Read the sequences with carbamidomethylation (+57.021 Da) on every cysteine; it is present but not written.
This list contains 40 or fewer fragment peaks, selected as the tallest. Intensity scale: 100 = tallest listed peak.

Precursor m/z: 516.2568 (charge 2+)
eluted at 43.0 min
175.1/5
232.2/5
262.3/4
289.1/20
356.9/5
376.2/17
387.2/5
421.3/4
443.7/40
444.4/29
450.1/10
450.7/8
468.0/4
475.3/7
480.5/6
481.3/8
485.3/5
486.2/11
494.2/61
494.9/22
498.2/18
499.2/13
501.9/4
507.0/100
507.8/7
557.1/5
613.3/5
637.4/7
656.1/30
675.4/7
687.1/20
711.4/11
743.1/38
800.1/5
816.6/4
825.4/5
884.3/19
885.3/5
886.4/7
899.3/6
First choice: [+43.0058]-ELAEAVSGGR
Conf.: 85%
Monoisotopic mass: 1030.5043 Da | Precursor mass error: -5.1 ppm | Bonds covered: 7 of 9 | Protein match: SUMO-activating enzyme subunit 2 (Uba2, Q9Z1F9) | Position in protein: 10-19
What each peak is:
p-H2O++: 507.0
b7: 743.1
b6: 656.1
y3: 289.1
y4: 376.2
b4: 486.2
y7: 675.4
y5: 475.3
b5: 557.1
y2: 232.2
y1: 175.1

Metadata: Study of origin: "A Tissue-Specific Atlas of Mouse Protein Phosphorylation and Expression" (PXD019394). Derived from Mus musculus. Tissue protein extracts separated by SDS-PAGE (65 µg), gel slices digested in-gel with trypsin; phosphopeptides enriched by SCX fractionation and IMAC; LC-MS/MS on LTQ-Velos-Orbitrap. Proteins were cut into peptides with trypsin. The method of fragmentation was CID. MS2 resolution: low (0.5 m/z tolerance).